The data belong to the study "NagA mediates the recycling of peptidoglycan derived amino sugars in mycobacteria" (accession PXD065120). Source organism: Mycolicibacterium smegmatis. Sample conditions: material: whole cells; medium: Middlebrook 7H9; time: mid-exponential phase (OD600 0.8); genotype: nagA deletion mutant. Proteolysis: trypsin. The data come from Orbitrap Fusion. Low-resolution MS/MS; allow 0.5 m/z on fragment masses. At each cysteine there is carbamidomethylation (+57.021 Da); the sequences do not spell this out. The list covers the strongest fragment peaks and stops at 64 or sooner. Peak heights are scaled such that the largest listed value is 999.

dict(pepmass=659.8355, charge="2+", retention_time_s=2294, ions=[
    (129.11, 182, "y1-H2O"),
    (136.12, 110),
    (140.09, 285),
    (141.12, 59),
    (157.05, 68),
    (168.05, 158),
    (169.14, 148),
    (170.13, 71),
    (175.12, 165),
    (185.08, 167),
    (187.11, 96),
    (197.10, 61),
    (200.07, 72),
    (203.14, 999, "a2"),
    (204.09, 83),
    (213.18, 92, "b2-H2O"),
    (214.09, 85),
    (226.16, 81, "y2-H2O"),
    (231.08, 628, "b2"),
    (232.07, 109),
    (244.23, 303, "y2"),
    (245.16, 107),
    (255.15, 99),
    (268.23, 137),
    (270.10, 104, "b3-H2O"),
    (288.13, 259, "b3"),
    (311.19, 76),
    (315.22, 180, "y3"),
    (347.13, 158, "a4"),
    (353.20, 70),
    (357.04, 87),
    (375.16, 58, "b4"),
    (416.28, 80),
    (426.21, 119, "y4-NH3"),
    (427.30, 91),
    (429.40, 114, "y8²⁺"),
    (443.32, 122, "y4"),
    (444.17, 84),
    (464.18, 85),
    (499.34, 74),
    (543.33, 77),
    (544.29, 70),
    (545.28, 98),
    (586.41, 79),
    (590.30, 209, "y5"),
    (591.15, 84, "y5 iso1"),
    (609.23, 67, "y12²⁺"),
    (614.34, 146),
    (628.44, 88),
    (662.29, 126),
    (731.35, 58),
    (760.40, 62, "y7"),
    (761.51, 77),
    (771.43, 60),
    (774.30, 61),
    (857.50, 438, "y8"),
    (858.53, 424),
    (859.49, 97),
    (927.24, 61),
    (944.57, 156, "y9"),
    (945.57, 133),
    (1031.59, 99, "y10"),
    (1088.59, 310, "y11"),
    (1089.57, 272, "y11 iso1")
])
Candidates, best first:
  TEGSSPVAFQAPK (prob. 99%)
Modifications: none
Calculated monoisotopic mass: 1317.6565 Da
Precursor mass error: -0.0 ppm
Matched intensity: 54%
Backbone bonds with an ion: 10 of 12
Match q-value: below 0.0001
Protein's organism: Mycolicibacterium smegmatis
Observed mass: 1317.656 Da
Order not shown by the fragments: V7-A8, P12-K13